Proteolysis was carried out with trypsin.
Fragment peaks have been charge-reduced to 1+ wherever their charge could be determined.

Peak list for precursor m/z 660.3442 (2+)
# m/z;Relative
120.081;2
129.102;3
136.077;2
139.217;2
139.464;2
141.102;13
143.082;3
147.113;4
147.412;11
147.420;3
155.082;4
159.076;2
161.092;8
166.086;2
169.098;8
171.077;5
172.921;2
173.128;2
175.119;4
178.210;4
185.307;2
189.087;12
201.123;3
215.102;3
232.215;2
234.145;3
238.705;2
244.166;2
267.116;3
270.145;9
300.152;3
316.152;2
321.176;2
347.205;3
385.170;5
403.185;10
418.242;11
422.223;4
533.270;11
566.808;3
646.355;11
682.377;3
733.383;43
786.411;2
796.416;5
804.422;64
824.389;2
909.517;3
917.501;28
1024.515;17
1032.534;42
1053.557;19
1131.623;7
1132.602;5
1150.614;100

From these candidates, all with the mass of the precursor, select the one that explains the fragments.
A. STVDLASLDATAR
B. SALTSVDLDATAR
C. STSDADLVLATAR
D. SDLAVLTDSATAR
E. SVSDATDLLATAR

Candidate A. Matched fragment ions of the b and y series: 11 for A, 6 for B, 5 for C, 4 for D and 3 for E.

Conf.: confident, 99%
Explained peaks:
175.119  y1
347.205  y3
418.242  y4
533.270  y5
646.355  y6
733.383  y7
804.422  y8
917.501  y9
1032.534  y10
189.087  b2
403.185  b4
786.411  y8-H2O
171.077  b2-H2O
270.145  b3-H2O
385.170  b4-H2O
161.092  a2
159.076  internal-AS
173.128  internal-TV-CO
201.123  internal-TV
215.102  internal-VD
316.152  internal-TVD